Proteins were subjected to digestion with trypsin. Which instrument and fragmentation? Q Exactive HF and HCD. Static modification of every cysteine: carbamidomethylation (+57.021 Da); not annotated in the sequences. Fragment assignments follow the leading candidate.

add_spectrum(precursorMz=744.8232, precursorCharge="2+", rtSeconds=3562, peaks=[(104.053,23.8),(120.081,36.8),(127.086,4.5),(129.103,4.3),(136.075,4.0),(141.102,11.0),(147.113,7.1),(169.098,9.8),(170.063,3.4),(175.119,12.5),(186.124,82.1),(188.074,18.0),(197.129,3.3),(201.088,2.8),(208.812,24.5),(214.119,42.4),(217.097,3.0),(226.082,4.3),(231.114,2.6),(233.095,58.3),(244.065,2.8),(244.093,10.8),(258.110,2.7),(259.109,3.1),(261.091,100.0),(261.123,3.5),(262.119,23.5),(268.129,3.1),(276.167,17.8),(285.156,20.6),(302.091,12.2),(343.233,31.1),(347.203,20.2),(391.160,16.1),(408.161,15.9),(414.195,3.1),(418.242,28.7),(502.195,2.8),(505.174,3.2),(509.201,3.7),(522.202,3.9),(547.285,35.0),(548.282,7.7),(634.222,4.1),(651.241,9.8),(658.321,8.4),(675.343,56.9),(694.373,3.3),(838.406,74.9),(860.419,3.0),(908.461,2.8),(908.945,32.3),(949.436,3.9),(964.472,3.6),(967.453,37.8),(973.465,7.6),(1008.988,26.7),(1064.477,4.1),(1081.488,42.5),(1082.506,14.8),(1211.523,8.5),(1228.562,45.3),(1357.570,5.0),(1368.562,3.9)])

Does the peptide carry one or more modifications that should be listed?
No, none.

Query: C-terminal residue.
Arginine, written R.

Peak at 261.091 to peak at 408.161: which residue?
Difference 147.070, in line with phenylalanine (F) (residue mass 147.068).

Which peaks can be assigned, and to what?
175.119 (y1 +R); 276.167 (y2 +T); 347.203 (y3 +A); 418.242 (y4 +A); 547.285 (y5 +E); 675.343 (y6 +Q); 838.406 (y7 +Y); 967.453 (y8 +E); 1081.488 (y9 +N); 1228.562 (y10 +F); 261.091 (b2 +ME); 408.161 (b3 +F); 522.202 (b4 +N); 651.241 (b5 +E); 658.321 (y6-NH3); 949.436 (y8-H2O); 505.174 (b4-NH3); 634.222 (b5-NH3); 233.095 (a2); 201.088 (internal-EA); 226.082 (internal-NE-H2O); 244.093 (internal-NE); 258.110 (internal-QE); 262.119 (internal-FN); 391.160 (internal-EFN); 104.053 (M immonium); 120.081 (F immonium); 136.075 (Y immonium)

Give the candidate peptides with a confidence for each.
MEFNEYQEAATR
Match probability: 99%
Other candidates: n/a

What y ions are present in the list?
y1, y2, y3, y4, y5, y6, y7, y8, y9 and y10.

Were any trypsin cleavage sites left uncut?
None present.

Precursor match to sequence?
The expected m/z is 744.8248, making the error -2.2 ppm.